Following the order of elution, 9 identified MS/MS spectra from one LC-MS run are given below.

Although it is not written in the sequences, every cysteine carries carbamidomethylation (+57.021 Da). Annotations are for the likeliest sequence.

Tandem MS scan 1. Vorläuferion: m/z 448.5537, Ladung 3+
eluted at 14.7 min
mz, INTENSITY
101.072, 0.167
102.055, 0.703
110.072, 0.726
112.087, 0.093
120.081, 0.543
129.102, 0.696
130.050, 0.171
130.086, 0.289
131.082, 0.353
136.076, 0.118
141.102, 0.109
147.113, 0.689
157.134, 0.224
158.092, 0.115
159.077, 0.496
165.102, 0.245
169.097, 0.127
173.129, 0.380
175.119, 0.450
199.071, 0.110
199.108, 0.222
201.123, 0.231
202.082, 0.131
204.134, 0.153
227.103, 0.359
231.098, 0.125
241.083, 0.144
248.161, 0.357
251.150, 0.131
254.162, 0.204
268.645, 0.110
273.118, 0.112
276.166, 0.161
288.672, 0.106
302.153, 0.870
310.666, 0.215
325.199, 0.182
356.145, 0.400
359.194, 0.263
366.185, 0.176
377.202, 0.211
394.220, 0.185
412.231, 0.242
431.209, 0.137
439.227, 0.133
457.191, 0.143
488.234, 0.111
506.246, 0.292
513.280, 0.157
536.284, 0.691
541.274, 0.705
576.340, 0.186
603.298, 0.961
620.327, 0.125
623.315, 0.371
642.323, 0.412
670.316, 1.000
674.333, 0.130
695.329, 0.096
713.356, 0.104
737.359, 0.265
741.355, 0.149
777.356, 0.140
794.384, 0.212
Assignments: 147.113 [y1 +K]; 248.161 [y2 +T]; 377.202 [y3 +E]; 506.246 [y4 +E]; 603.298 [y5 +P]; 302.153 [y5++]; 674.333 [y6 +A]; 254.162 [b2 +RP]; 325.199 [b3 +A]; 412.231 [b4 +S]; 541.274 [b5 +E]; 670.316 [b6 +E]; 741.355 [b7 +A]; 129.102 [y1-H2O]; 130.086 [y1-NH3]; 359.194 [y3-H2O]; 488.234 [y4-H2O]; 394.220 [b4-H2O]; 513.280 [a5]; 642.323 [a6]; 713.356 [a7]; 356.145 [internal PEE]; 457.191 [internal PEET]; 102.055 [Imm-E]; 112.087 [Imm-R-NH3]
Candidate peptides:
1. RPASEEAPEETK	99%
Calculated monoisotopic mass: 1342.6365 Da
Taxon: Caenorhabditis elegans
Stretches of unproven order: R1-P2

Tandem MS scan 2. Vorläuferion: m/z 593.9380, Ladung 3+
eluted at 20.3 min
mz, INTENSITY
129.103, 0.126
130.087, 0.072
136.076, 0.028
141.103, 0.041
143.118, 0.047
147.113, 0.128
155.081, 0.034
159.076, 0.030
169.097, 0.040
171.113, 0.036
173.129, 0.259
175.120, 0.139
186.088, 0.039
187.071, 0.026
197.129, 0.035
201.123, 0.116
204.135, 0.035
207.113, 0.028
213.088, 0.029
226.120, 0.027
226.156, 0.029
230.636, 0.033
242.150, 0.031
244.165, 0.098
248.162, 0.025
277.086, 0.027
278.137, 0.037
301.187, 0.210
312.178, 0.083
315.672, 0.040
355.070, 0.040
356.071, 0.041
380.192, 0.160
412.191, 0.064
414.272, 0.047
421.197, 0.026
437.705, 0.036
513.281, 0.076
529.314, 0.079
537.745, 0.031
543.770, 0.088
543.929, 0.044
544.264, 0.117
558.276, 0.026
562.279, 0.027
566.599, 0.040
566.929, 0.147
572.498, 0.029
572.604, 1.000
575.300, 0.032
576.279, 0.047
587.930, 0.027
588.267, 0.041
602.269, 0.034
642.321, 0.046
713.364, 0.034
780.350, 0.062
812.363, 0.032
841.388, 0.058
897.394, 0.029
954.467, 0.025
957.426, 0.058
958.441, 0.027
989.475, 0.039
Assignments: 175.120 [y1 +R]; 230.636 [y3++ +RE]; 412.191 [y6++ +EM(ox)S]; 812.363 [y13++]; 513.281 [b4]; 642.321 [b5 +E]; 713.364 [b6 +A]; 957.426 [b8 +ED]; 380.192 [y6-CH4SO++]; 780.350 [y13-CH4SO++]; 572.604 [precursor-CH4SO+++]; 587.930 [precursor-H2O+++]; 588.267 [precursor-NH3+++]
Candidate peptides:
1. RQLDEAEDEM(ox)SRER	90%
Calculated monoisotopic mass: 1778.7853 Da
Taxon: Caenorhabditis elegans
Stretches of unproven order: Q2-D4, E7-D8, E9-S11, R12-E13

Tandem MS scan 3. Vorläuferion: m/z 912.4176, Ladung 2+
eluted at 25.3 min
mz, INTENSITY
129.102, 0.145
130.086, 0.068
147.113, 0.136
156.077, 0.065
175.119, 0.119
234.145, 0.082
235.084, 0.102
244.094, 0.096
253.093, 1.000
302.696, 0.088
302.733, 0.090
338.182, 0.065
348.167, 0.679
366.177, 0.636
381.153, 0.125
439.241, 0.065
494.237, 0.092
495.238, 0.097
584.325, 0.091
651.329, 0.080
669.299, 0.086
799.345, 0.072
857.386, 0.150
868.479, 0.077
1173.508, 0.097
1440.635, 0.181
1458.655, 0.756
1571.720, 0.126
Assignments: 147.113 [y1 +K]; 234.145 [y2 +S]; 495.238 [y5 +SSS]; 669.299 [y7 +SS]; 857.386 [y9 +ST]; 1173.508 [y13]; 1458.655 [y16 +PST]; 1571.720 [y17 +I]; 253.093 [b2 +HD]; 366.177 [b3 +I]; 129.102 [y1-H2O]; 130.086 [y1-NH3]; 1440.635 [y16-H2O]; 235.084 [b2-H2O]; 348.167 [b3-H2O]; 338.182 [a3]
Candidate peptides:
1. HDIPSTSSAASTSSSSSSK	90%
Calculated monoisotopic mass: 1822.8181 Da
Taxon: Caenorhabditis elegans
Stretches of unproven order: H1-D2, P4-T6, S7-A10, S11-T12

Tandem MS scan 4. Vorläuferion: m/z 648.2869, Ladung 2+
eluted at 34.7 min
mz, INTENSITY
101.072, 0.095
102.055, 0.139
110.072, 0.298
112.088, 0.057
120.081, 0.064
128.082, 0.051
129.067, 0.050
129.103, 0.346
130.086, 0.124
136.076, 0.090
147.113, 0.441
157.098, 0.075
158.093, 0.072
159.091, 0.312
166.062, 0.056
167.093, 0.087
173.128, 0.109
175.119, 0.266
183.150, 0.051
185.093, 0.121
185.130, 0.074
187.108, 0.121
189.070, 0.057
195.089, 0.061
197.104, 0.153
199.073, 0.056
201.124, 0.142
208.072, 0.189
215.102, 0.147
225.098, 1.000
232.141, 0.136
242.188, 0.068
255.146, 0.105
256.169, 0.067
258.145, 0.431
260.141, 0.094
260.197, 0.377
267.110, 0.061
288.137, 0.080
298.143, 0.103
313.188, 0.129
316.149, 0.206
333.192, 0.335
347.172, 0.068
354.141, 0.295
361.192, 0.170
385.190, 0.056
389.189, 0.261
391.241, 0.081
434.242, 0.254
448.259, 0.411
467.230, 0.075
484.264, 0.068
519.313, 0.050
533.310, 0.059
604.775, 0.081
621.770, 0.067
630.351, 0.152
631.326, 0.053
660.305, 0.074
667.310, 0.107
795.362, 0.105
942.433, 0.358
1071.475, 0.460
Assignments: 175.119 [y1 +R]; 467.230 [y3 +YE]; 667.310 [y5 +AE]; 795.362 [y6 +Q]; 942.433 [y7 +F]; 1071.475 [y8 +E]; 604.775 [y9++ +H]; 225.098 [b2 +SH]; 354.141 [b3 +E]; 158.093 [y1-NH3]; 197.104 [a2]; 347.172 [internal FQA]; 101.072 [Imm-Q]; 102.055 [Imm-E]; 110.072 [Imm-H]; 112.088 [Imm-R-NH3]; 120.081 [Imm-F]; 136.076 [Imm-Y]
Candidate peptides:
1. SHEFQAEYER	99%
Calculated monoisotopic mass: 1294.5578 Da
Taxon: Caenorhabditis elegans
Stretches of unproven order: A6-E7, Y8-E9

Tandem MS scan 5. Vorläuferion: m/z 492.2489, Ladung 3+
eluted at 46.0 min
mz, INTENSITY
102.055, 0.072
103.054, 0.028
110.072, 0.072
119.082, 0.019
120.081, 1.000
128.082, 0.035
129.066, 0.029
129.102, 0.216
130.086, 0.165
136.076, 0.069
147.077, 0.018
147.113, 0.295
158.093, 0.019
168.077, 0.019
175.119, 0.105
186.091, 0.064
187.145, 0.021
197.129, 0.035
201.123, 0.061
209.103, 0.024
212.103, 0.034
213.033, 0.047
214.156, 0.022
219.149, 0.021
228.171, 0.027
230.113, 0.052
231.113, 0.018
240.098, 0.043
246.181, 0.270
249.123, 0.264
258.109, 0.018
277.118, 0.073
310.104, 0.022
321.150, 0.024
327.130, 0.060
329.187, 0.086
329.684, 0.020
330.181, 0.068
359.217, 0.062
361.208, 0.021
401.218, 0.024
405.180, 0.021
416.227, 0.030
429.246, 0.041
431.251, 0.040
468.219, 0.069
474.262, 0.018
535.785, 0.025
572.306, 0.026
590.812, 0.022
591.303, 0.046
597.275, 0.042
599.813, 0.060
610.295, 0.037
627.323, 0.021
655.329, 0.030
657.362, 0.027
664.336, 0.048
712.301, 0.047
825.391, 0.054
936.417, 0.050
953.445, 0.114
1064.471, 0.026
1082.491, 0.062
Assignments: 147.113 [y1 +K]; 246.181 [y2 +V]; 361.208 [y3 +D]; 572.306 [y5 +PN]; 535.785 [y9++]; 599.813 [y10++ +Q]; 664.336 [y11++ +E]; 277.118 [b2 +FE]; 405.180 [b3 +Q]; 129.102 [y1-H2O]; 130.086 [y1-NH3]; 228.171 [y2-H2O]; 590.812 [y10-H2O++]; 591.303 [y10-NH3++]; 655.329 [y11-H2O++]; 249.123 [a2]; 212.103 [internal NP]; 230.113 [internal EQ-CO]; 240.098 [internal EQ-H2O]; 258.109 [internal EQ]; 327.130 [internal PND]; 102.055 [Imm-E]; 120.081 [Imm-F]
Candidate peptides:
1. FEQLDRNPNDVK	99%
Calculated monoisotopic mass: 1473.7212 Da
Taxon: Caenorhabditis elegans
Stretches of unproven order: L4-N7, P8-N9

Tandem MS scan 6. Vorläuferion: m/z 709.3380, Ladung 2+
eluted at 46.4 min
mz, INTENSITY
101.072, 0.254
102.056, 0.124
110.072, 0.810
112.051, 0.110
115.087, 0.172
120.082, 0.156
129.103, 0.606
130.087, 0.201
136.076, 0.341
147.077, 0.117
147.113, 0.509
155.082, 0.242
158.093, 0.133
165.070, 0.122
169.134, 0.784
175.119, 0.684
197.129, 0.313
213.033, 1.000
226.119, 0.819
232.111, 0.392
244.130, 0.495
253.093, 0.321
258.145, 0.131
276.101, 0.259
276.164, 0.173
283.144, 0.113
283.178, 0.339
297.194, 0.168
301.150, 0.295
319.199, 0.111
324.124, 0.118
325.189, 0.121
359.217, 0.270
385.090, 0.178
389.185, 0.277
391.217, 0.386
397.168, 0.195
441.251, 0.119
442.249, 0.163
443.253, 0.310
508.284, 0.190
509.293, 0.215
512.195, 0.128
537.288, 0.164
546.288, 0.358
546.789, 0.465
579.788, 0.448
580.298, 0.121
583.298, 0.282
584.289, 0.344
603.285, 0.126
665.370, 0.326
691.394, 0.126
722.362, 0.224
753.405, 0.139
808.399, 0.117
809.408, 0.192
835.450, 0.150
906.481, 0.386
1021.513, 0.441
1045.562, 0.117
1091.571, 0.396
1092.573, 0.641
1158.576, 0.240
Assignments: 175.119 [y1 +R]; 537.288 [y4 +AYQ]; 722.362 [y6 +NA]; 835.450 [y7 +L]; 906.481 [y8 +A]; 1021.513 [y9 +D]; 1158.576 [y10 +H]; 579.788 [y10++]; 397.168 [b3 +CVH]; 512.195 [b4 +D]; 158.093 [y1-NH3]; 232.111 [a2]; 101.072 [Imm-Q]; 110.072 [Imm-H]; 136.076 [Imm-Y]
Candidate peptides:
1. CVHDALNAAYQR	99%
Calculated monoisotopic mass: 1416.6568 Da
Taxon: Caenorhabditis elegans
Stretches of unproven order: C1-V2, N7-A8, A9-Q11

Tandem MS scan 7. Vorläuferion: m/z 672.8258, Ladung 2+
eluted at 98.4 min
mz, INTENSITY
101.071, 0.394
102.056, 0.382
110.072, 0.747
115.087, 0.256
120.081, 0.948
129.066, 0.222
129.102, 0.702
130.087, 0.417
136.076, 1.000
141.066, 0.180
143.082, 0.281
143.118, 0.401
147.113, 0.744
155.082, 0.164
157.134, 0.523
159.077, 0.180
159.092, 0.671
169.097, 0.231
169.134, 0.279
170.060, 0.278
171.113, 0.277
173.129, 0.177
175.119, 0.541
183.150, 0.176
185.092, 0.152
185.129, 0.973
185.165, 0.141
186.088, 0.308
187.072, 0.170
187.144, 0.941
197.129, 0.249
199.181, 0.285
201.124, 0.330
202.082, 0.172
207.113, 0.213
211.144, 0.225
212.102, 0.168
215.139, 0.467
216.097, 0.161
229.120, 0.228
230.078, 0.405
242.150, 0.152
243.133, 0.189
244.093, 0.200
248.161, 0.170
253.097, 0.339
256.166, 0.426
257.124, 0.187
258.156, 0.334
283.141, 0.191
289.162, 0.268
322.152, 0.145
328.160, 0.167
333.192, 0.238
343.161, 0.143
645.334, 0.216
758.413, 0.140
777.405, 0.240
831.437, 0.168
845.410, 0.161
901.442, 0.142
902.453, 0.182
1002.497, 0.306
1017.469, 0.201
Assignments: 175.119 [y1 +R]; 289.162 [y2 +N]; 645.334 [y5 +LQD]; 758.413 [y6 +I]; 1002.497 [y8 +DE]; 230.078 [b2 +ND]; 343.161 [b3 +I]; 202.082 [a2]; 101.071 [Imm-Q]; 102.056 [Imm-E]
Candidate peptides:
1. NDIDEILQDNR	90%
Calculated monoisotopic mass: 1343.6317 Da
Taxon: Caenorhabditis elegans
Stretches of unproven order: N1-D2, D4-E5, L7-D9

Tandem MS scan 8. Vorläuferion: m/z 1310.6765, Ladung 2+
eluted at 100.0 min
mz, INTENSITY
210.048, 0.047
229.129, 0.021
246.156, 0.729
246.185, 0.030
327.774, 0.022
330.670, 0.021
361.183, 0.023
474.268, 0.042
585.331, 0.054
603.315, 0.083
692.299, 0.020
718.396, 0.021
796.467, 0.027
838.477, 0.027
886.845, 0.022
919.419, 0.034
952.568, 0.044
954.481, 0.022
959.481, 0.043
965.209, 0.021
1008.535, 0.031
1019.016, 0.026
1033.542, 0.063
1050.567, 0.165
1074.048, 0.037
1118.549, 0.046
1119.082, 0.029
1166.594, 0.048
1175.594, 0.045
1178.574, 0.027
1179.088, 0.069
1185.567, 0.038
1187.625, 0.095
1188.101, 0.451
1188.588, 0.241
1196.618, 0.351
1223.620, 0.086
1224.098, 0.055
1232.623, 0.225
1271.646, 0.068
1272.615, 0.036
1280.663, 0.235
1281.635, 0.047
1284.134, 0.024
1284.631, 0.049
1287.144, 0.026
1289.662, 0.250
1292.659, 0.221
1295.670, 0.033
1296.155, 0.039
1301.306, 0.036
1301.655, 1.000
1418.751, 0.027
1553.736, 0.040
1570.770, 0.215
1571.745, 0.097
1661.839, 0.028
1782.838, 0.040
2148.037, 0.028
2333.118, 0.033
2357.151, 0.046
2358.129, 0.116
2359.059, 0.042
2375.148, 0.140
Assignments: 246.156 [y2 +AR]; 361.183 [y3 +D]; 474.268 [y4 +I]; 603.315 [y5 +E]; 959.481 [y8 +VQE]; 1185.567 [y10 +PE]; 1272.615 [y11 +S]; 1570.770 [y14 +NAL]; 1782.838 [y16 +PD]; 1196.618 [y21++]; 585.331 [b5]; 838.477 [b7 +PR]; 1050.567 [b9 +PD]; 718.396 [b13++]; 1661.839 [b15 +PE]; 1074.048 [b19++]; 2375.148 [b21 +ID]; 1188.101 [b21++]; 1223.620 [b22++ +A]; 229.129 [y2-NH3]; 1553.736 [y14-NH3]; 1187.625 [y21-H2O++]; 1033.542 [b9-NH3]; 1418.751 [b13-NH3]; 2357.151 [b21-H2O]; 2358.129 [b21-NH3]; 1179.088 [b21-H2O++]; 1301.655 [precursor-H2O++]
Candidate peptides:
1. LDSLRPRPDNALSPEVQEEIDAR	99%
Calculated monoisotopic mass: 2619.3253 Da
Taxon: Caenorhabditis elegans
Stretches of unproven order: L1-D2, S3-R5, P6-R7, P8-D9, N10-L12, P14-E15, V16-E18

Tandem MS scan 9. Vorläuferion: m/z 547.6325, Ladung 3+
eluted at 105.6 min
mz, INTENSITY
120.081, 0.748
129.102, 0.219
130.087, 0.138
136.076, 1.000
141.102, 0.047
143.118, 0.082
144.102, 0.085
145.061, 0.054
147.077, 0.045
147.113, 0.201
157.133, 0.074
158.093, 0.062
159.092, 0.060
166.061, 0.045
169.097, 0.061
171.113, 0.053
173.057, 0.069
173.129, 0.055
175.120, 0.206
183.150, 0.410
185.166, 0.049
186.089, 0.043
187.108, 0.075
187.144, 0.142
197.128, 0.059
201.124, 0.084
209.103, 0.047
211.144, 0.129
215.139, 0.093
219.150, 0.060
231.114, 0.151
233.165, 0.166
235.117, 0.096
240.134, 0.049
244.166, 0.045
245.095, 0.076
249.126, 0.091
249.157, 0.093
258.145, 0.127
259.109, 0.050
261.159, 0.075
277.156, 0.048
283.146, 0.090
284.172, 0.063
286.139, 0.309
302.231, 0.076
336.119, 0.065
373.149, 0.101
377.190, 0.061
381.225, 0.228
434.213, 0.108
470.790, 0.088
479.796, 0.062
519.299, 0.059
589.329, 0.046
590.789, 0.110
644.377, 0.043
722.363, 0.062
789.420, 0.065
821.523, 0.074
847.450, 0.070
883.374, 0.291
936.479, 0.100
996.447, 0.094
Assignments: 147.113 [y1 +K]; 284.172 [y2 +H]; 381.225 [y3 +P]; 821.523 [y7]; 479.796 [y8++ +H]; 173.057 [b2 +DG]; 336.119 [b3 +Y]; 129.102 [y1-H2O]; 130.087 [y1-NH3]; 470.790 [y8-H2O++]; 644.377 [y11-H2O++]; 145.061 [a2]; 136.076 [Imm-Y]
Candidate peptides:
1. DGYLYAHTILLPHK	99%
Calculated monoisotopic mass: 1639.8722 Da
Taxon: Caenorhabditis elegans
Stretches of unproven order: D1-G2, L4-A6, T8-L11

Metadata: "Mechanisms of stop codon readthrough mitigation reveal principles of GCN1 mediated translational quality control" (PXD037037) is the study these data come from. The study's record names Caenorhabditis elegans and Homo sapiens. Digestion: trypsin. The mass spectrometer used was Q Exactive HF, with HCD as the fragmentation method.